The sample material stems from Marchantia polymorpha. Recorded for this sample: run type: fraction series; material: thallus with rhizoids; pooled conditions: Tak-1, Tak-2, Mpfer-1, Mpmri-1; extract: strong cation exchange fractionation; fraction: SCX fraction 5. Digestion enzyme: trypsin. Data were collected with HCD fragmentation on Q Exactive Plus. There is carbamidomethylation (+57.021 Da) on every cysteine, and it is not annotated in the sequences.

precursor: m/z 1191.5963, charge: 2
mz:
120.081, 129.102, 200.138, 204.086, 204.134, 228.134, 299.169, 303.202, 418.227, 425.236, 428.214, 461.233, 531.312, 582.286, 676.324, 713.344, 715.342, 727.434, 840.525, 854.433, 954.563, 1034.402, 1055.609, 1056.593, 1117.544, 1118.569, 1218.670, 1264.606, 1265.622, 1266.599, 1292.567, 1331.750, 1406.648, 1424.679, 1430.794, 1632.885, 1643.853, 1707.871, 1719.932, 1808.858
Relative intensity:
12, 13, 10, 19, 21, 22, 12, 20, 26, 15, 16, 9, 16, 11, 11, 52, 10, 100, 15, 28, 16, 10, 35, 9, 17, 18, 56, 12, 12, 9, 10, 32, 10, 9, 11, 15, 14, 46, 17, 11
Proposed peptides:
  GFENNTSSDVIYTNLPVLDVGK	very strong, 99%
Modified residues: none
Elemental formula: C105H164N26O37
Theoretical neutral mass: 2381.1751 Da
Backbone bonds with an ion: 12 of 21
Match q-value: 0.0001
Precursor neutral mass: 2381.178 Da
Residues the ladder does not order: G1-T6, S8-V10, P16-V17, G21-K22
Fragment assignments: 120.081 immonium F, 129.102 y1-H2O, 200.138 int(NL-CO), 204.134 y2, 228.134 int(NL), 303.202 y3, 418.227 y4, 425.236 int(PVLD), 531.312 y5, 727.434 y7, 840.525 y8, 954.563 y9, 1034.402 b10-NH3, 1055.609 y10, 1218.670 y11, 1331.750 y12, 1632.885 y15, 1719.932 y16